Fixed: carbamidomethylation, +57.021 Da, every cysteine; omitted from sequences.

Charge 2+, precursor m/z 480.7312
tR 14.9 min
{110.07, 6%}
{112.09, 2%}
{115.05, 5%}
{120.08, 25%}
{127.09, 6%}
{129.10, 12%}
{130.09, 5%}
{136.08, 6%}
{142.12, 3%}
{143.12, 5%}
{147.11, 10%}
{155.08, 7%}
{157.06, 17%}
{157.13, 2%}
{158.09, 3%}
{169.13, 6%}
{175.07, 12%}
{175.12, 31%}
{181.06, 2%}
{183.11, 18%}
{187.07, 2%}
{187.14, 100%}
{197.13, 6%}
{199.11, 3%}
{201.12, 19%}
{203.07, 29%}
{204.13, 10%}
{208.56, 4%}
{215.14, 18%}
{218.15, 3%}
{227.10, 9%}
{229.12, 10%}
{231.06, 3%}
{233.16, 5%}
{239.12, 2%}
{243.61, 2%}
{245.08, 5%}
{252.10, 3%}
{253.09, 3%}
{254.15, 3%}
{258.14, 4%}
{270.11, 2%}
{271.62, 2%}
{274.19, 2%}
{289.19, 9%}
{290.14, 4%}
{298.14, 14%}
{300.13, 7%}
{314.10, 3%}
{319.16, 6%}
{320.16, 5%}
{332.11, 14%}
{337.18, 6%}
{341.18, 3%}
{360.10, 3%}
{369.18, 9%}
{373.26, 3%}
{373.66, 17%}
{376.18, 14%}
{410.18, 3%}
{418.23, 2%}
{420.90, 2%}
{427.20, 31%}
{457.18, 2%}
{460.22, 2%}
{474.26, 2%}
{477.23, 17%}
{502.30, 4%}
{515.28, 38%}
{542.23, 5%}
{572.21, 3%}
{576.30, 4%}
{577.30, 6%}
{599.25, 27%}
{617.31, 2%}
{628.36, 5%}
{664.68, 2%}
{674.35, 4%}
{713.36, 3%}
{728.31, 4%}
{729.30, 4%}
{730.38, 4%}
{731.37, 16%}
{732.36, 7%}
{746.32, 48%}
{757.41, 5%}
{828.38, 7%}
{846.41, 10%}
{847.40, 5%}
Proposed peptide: TLFGDHDR
Confidence: near certain, 99%
Mass error: +1.8 ppm
Matched intensity: 42%
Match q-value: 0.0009
Stretches of unproven order: T1-L2
Peaks accounted for:
110.07	H immonium
112.09	R-NH3 immonium
120.08	F immonium
158.09	y1-NH3
175.12	y1
187.14	a2
197.13	b2-H2O
215.14	b2
253.09	int(DH)
271.62	y4++
290.14	y2
300.13	y5++
373.66	y6++
410.18	y3-NH3
427.20	y3
457.18	int(FGDH)
542.23	y4
599.25	y5
728.31	y6-H2O
729.30	y6-NH3
746.32	y6

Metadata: Digest: trypsin. MS instrument: Q Exactive | fragmentation: HCD.